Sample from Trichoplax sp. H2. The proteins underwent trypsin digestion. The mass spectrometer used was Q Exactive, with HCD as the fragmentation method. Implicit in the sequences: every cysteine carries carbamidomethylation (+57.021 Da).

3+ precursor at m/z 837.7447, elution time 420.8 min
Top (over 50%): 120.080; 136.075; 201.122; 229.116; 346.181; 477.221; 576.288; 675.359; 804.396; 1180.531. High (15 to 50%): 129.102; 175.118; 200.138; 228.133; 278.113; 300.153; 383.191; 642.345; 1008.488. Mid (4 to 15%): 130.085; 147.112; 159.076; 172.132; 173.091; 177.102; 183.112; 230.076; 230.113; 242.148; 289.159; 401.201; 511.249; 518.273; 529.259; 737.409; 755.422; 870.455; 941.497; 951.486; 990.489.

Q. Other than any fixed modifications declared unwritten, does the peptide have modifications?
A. None.

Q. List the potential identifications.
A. DIATQLLDAYNIGDGFEVVMGGGR - confident

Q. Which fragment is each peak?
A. 175.118 y1, 289.159 y3, 346.181 y4, 477.221 y5, 576.288 y6, 675.359 y7, 804.396 y8, 1008.488 y10, 1180.531 y12, 229.116 b2, 300.153 b3, 401.201 b4, 529.259 b5, 642.345 b6, 755.422 b7, 870.455 b8, 941.497 b9, 990.489 y10-18, 383.191 b4-18, 511.249 b5-18, 737.409 b7-18, 201.122 a2, 173.091 int. AT, 200.138 int. NI-28, 228.133 int. NI, 230.076 int. GDG, 230.113 int. TQ, 242.148 int. QL, 278.113 int. YN, 120.080 Imm-F, 136.075 Imm-Y

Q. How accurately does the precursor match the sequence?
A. The theoretical value, m/z 837.7443, yields a relative error of +0.5 ppm.

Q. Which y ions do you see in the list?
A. y1, y3, y4, y5, y6, y7, y8, y10 and y12.

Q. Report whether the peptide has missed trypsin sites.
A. It has none.